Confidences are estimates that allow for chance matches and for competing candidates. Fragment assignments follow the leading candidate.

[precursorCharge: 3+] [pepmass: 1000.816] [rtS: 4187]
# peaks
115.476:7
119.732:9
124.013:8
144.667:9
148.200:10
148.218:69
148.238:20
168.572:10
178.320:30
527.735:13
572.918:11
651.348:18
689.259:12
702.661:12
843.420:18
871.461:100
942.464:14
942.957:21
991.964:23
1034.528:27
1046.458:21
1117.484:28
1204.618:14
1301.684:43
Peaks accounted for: 871.461 y8, 1301.684 y12, 1117.484 b10, 1034.528 y9, 1046.458 b9, 942.957 y18^2+i, 651.348 y12^2, 843.420 y16^2, 942.464 y18^2, 1204.618 y11, 689.259 b6
Rank 1: YHDADSPIFAPTPAESPGLYPSSSQLPR, 90%
Chemical formula: C135H198N34O44
Monoisotopic mass: 2999.4301 Da
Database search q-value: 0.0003
Protein: Uncharacterized protein (AAT19DRAFT_9027, A0A2T0AIY8)
Residues: 870-897
Organism: Rhodotorula toruloides
Measured neutral mass: 2999.426 Da

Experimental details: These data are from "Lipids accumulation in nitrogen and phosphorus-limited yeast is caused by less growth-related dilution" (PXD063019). Species in the dataset: Yarrowia lipolytica and Rhodotorula toruloides. Protease: trypsin. Peptides were fragmented with HCD.